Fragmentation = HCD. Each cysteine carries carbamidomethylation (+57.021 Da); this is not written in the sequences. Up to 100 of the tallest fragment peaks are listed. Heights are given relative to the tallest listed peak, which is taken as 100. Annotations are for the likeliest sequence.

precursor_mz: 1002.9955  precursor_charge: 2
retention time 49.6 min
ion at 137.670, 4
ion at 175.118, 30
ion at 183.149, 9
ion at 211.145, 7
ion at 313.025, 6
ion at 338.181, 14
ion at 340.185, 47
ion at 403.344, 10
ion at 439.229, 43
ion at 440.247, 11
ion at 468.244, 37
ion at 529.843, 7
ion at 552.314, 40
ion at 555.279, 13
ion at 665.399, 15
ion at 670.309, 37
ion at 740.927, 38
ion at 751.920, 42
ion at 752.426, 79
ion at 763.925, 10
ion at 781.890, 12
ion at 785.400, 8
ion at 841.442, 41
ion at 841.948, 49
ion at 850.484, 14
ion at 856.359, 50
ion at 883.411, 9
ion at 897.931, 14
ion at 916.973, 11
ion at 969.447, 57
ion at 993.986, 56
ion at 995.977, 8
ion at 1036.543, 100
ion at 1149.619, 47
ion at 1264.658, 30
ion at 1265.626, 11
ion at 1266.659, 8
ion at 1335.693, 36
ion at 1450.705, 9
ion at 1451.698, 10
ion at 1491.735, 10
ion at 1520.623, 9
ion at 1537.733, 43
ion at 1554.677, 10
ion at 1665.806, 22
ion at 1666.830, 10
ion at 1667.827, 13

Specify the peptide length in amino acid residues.
Peptide length = 19 residues.

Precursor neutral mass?
The m/z less the proton mass (1.00728), all multiplied by 2, is 2003.976 Da.

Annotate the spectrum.
y1+ +R 175.118
y2+ +Y 338.181
y3+ +T 439.229
y4+ +L 552.314
y5+ +L 665.399
y7+ +NA 850.484
y9+ +GE 1036.543
y10+ +I 1149.619
y11+ +D 1264.658
y12+ +A 1335.693
y13+ +D 1450.705
y14+ +S 1537.733
y16+ +GA 1665.806
y17++ +E 897.931
b2+ +PL 211.145
b3+ +E 340.185
b5+ +GA 468.244
b6+ +S 555.279
b7+ +D 670.309
b9+ +AD 856.359
b10+ +I 969.447
b17+ 1667.827
a2+ 183.149
a5+ 440.247
precursor-H2O++ 993.986
y13+ M+1 1451.698

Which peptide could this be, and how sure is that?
{"PLEGASDADIGENALLTYR": "99%"}